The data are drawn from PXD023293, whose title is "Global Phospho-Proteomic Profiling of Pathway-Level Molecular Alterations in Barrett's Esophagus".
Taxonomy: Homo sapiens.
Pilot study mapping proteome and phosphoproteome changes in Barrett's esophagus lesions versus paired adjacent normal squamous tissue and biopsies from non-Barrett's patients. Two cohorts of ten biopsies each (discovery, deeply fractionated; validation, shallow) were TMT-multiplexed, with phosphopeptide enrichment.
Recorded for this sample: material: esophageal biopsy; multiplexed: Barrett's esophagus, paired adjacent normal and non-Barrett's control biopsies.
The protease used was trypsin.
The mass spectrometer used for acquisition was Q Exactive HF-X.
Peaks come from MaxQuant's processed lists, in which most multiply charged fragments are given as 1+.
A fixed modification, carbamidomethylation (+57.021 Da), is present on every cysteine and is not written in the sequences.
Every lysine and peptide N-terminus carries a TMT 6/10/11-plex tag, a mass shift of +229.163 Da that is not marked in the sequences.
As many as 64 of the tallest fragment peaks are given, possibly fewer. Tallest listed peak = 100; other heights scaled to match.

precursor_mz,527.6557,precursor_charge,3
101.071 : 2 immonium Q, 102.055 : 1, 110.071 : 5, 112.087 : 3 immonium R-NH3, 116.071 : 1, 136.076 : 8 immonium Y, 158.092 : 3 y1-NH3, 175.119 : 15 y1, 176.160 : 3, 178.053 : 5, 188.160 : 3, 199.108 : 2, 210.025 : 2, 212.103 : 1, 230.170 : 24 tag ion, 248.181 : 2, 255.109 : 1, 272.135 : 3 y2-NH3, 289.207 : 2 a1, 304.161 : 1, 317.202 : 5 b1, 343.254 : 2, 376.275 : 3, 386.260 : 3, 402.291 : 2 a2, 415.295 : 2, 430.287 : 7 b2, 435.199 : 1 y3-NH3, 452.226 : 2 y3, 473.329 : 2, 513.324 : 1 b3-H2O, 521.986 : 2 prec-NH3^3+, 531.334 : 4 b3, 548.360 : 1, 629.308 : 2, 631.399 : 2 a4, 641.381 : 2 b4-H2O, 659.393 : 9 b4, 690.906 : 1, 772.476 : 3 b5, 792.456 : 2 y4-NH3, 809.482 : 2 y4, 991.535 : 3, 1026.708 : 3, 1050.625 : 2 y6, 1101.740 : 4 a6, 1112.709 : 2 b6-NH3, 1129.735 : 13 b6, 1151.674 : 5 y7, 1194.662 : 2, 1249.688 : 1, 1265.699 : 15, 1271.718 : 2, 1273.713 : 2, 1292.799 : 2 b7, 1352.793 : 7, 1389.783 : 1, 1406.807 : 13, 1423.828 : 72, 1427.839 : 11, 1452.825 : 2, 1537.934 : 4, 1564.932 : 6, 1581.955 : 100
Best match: SITQIKYNR
Confidence: 0.99
PTMs: only the fixed ones | Calculated monoisotopic mass: 1579.9452 Da | Intensity explained: 32% | Backbone bonds with an ion: 8 of 8 | Organism: Homo sapiens